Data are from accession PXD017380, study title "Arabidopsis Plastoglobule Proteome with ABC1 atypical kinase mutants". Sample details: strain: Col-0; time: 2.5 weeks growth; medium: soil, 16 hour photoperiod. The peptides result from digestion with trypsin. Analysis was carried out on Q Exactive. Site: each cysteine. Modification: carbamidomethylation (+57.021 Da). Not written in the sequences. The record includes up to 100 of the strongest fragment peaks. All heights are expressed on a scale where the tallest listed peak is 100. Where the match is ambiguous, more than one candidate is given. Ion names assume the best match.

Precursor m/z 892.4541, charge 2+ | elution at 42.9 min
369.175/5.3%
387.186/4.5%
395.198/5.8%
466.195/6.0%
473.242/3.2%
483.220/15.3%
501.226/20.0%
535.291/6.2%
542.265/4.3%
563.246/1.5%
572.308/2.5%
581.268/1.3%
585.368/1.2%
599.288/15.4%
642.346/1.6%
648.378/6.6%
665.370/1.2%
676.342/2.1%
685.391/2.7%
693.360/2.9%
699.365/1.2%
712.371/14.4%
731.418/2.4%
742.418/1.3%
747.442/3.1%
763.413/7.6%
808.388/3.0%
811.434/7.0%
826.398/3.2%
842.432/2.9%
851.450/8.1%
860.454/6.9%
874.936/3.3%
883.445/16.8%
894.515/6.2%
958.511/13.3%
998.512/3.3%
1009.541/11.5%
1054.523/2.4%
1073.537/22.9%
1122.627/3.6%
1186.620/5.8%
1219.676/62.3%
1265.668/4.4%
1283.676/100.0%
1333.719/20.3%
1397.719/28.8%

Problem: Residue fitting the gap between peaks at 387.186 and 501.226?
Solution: Observed difference: 114.040. Matching residue: asparagine (N). Residue mass: 114.043.

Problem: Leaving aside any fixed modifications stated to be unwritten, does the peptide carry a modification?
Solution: Affirmative: oxidation on M13.

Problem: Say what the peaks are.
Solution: y(3)+ +M(+15.99)TK at 395.198; y(4)+ +F at 542.265; y(5)+ +G at 599.288; y(6)+ +L at 712.371; y(7)+ +V at 811.434; y(8)+ +F at 958.511; y(9)+ +D at 1073.537; y(10)+ +I at 1186.620; y(11)+ +P at 1283.676; y(11)++ at 642.346; y(12)+ +N at 1397.719; y(12)++ at 699.365; y(13)++ +K at 763.413; b(3)+ +EEK at 387.186; b(4)+ +N at 501.226; b(7)+ +PID at 826.398; y(5)-CH4SO+ at 535.291; y(6)-CH4SO+ at 648.378; y(7)-CH4SO+ at 747.442; y(8)-CH4SO+ at 894.515; y(9)-CH4SO+ at 1009.541; y(10)-CH4SO+ at 1122.627; y(11)-CH4SO+ at 1219.676; y(11)-H2O+ at 1265.668; y(12)-CH4SO+ at 1333.719; b(3)-H2O+ at 369.175; b(4)-H2O+ at 483.220; b(6)-H2O+ at 693.360; b(7)-H2O+ at 808.388; b(9)-H2O+ at 1054.523; parent-CH4SO++ at 860.454; parent-H2O++ at 883.445; int(PIDF) at 473.242; int(PIDFV) at 572.308; int(PIDFVL) at 685.391

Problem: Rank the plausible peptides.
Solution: EEKNPIDFVLGFM(+15.99)TK
Certainty: secure
Close rivals: -

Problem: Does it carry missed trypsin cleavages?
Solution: 1 skipped, after K3.